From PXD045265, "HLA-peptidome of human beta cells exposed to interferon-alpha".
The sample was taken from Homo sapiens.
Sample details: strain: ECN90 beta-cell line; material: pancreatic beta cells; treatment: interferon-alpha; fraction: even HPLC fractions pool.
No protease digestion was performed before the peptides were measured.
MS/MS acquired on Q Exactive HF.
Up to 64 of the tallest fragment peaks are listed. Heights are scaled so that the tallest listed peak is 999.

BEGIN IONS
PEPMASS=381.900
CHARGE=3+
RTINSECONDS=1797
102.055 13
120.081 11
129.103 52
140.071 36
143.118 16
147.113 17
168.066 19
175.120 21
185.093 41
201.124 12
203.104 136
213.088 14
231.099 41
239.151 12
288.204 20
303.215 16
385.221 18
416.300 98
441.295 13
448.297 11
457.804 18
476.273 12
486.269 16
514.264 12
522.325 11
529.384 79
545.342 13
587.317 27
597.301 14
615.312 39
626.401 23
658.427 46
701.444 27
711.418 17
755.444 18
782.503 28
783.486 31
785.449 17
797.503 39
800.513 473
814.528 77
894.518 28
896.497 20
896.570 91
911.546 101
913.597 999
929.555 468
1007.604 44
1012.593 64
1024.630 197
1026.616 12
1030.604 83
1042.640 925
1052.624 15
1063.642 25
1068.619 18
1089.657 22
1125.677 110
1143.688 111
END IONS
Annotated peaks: y(2) = 288.204 | y(3) = 416.300 | y(4) = 529.384 | y(5) = 658.427 | y(6) = 814.528 | y(7) = 913.597 | y(8) = 1042.640 | b(2) = 231.099 | b(4) = 486.269 | b(5) = 615.312 | b(8) = 1012.593 | y(6)-NH3 = 797.503 | y(7)-NH3 = 896.570 | y(7)-H2O++ = 448.297 | y(8)-H2O = 1024.630 | b(2)-H2O = 213.088 | b(5)-H2O = 597.301 | a(2) = 203.104 | a(5) = 587.317 | parent = 1143.688 | int EVR = 385.221 | int EVRE = 514.264 | imm E = 102.055
Proposed sequence: TEVREIKRI
ID confidence: high, 99%
Other possibilities: none
Mods: none; Formula: C49H90N16O15; Matched intensity: 62%; Bond coverage: 8 of 8; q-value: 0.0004; Species: Homo sapiens; Observed mass: 1142.678 Da